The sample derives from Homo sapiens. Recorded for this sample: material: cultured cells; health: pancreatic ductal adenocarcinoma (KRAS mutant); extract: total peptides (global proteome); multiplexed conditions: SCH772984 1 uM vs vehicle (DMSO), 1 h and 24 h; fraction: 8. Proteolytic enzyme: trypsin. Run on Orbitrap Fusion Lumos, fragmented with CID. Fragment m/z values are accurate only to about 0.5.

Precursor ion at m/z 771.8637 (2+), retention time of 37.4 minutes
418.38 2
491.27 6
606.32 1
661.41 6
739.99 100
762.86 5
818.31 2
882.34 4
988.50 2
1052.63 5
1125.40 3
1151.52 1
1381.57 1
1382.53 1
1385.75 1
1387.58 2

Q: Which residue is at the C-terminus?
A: Arginine (R).

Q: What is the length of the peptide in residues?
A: It contains 11 residues.

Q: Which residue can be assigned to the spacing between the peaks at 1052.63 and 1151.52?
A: The distance between the peaks is 98.89, which fits the residue mass of valine (V), 99.07.

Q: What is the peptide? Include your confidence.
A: [TMTpro]-LGADM[Oxidation]EDVC[Carbamidomethyl]GR
How sure: 99%

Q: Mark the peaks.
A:
661.41 → b4
491.27 → y4
1052.63 → b7
762.86 → precursor-H2O 2+
882.34 → y7
1125.40 → y10
418.38 → b1
606.32 → y5
1151.52 → b8

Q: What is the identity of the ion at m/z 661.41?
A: That's b4 at m/z 661.41, in other words the first 4 residues (LGAD), charge 1+.

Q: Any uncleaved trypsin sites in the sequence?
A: None were missed.

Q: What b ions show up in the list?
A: b1, b4, b7 and b8.